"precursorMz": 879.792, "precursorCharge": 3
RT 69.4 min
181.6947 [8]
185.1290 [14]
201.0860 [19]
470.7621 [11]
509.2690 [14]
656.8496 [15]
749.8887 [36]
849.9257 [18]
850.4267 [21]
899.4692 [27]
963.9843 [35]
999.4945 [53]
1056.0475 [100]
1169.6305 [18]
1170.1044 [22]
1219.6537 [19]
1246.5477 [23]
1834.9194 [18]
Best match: EAVNILAEVAEWPGEIDLERVER (confidence 0.90)
Mods: none | Formula: C116H185N31O39 | Theoretical neutral mass: 2636.3446 Da | Matched intensity: 75% | Source protein: ATP synthase epsilon chain (atpC, B0MFM4) | Protein positions: 76-98 | Protein's organism: Anaerostipes caccae | Observed mass: 2636.354 Da | Order not fixed by the main ion series: E1-A2, V3-I5, A10-E11, P13-R23
Annotated peaks: {"656.8496": "y11(2+)", "749.8887": "y12(2+)", "849.9257": "y14(2+)", "899.4692": "y15(2+)", "963.9843": "y16(2+)", "999.4945": "y17(2+)", "1056.0475": "y18(2+)", "201.0860": "b2", "509.2690": "b5-H2O", "185.1290": "internal LA", "850.4267": "y14(2+) M+1"}

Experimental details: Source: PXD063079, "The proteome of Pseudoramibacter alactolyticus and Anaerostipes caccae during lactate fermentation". The study's record names Anaerostipes caccae and Pseudoramibacter alactolyticus. Conditions of this sample: material: cells; time: mid-exponential phase. Protein cleavage by trypsin. The instrument was Q Exactive, and the fragmentation method was HCD.